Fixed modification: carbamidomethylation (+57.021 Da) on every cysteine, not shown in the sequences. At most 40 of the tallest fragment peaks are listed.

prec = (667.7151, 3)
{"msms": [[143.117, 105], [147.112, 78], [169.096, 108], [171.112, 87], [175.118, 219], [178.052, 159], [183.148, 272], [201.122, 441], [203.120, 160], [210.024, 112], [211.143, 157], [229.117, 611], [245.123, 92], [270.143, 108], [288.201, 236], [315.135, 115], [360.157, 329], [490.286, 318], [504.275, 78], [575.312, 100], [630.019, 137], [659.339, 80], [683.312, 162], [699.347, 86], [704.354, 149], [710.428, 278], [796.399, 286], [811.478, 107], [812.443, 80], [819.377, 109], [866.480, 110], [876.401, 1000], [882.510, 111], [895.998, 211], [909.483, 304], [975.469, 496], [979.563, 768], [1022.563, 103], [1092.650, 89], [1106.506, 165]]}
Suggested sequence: LPPQSCLLLPATPVRGGPK
Conf.: very high
Monoisotopic mass: 2000.1241 Da | Error: -0.3 ppm | Matched intensity: 41% | Source protein: Small subunit processome component 20 homolog (Utp20, Q5XG71) | Protein's organism: Mus musculus
What each peak is:
147.112: y(1)
710.428: y(7)
811.478: y(8)
882.510: y(9)
979.563: y(10)
490.286: y(10)^2
1092.650: y(11)
895.998: y(17)^2
630.019: y(18)^3
211.143: b(2)
683.312: b(6)
796.399: b(7)
909.483: b(8)
1022.563: b(9)
183.148: a(2)
270.143: internal PAT
699.347: internal PQSCLL

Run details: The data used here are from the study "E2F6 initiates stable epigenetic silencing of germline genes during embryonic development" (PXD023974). Source species: Mus musculus. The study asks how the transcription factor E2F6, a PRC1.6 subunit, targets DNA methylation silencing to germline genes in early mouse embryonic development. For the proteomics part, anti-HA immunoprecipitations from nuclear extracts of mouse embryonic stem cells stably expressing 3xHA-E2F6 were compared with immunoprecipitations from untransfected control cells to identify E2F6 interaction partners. Conditions of this sample: strain: E14TG2a embryonic stem cells; material: nuclear extract; genotype: 3xHA-E2F6 expressing; treatment: anti-HA immunoprecipitation. Spectra from Q Exactive Plus.